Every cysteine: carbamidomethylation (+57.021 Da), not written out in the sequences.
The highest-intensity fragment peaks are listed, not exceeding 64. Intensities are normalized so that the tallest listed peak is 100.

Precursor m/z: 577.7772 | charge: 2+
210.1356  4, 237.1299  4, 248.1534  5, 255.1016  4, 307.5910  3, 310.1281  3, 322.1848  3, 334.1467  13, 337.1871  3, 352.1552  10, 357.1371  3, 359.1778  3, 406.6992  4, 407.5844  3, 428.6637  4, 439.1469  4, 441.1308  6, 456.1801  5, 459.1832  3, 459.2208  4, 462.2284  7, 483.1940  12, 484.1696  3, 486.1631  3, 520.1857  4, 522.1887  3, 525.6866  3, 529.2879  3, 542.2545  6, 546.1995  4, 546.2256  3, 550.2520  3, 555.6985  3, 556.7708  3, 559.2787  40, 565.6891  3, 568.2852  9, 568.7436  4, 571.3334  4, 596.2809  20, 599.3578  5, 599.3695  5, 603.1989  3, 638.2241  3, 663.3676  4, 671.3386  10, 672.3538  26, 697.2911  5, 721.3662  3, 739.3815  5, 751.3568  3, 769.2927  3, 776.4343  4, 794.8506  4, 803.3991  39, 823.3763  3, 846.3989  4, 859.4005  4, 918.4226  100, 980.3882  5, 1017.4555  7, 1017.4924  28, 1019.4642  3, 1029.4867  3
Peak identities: b2 = 237.1299, b3-H2O = 334.1467, b3 = 352.1552, VDML internal = 459.2208, y4 = 462.2284, b4 = 483.1940, y5-NH3 = 542.2545, y5 = 559.2787, a5 = 568.2852, b5 = 596.2809, y6 = 672.3538, y7 = 803.3991, y8 = 918.4226, y9 = 1017.4924
Candidate: HVDMLPATDR
Confidence: 99%
Modified residues: none
Formula: C48H79N15O16S
Theoretical neutral mass: 1153.5550 Da
Intensity explained: 62%
Cleavages seen: 6 of 9
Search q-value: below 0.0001
Measured neutral mass: 1153.540 Da
Residues the ladder does not order: A7-R10

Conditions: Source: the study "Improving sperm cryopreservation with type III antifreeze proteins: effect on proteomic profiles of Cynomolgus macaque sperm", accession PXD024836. Sample conditions: organism: Macaca fascicularis; material: sperm. Proteins were subjected to digestion with trypsin. The instrument in this experiment was timsTOF Pro.